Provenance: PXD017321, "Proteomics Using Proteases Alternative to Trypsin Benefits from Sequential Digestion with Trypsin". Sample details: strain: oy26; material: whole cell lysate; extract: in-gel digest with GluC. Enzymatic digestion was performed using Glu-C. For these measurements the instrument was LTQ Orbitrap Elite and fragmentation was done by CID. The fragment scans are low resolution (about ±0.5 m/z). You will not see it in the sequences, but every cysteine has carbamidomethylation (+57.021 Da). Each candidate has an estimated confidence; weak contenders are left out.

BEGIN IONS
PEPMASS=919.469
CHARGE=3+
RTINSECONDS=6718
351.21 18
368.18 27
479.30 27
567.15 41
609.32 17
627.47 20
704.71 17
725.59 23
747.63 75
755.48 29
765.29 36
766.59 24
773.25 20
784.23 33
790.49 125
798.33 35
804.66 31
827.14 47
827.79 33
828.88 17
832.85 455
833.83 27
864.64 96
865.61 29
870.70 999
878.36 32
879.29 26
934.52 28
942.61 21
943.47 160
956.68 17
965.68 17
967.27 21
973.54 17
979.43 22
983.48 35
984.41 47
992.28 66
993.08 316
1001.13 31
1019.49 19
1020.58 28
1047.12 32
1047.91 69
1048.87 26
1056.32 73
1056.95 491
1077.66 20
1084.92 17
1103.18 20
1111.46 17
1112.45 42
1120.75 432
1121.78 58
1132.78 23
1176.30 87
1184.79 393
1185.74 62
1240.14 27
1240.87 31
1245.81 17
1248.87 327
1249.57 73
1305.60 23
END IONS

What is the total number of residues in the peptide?
Number of residues: 23.

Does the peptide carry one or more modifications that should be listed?
No reportable modification.

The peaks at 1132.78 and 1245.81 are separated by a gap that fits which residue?
Difference 113.03, in line with leucine or isoleucine (L/I) (residue mass 113.08).

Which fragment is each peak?
773.25 y6+
1019.49 b9+
1132.78 b10+
1245.81 b11+
943.47 b16++
1120.75 b19++
1184.79 b20++
790.49 b20+++
1248.87 b21++
832.85 b21+++
870.70 b22+++
864.64 b22-H2O+++
1056.95 y17++ or b18++

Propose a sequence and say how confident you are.
AEQKTSIFNLLFHPEEVQQQQLE
Reliability: 0.99

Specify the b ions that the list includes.
b9, b10, b11, b16, b19, b20, b21 and b22.

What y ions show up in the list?
y6.

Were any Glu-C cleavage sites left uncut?
Total missed: 3 (after E2, E15 and E16).

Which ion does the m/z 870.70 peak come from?
The m/z 870.70 peak is b22+++, meaning the first 22 residues (AEQKTSIFNLLFHPEEVQQQQL), charge 3+.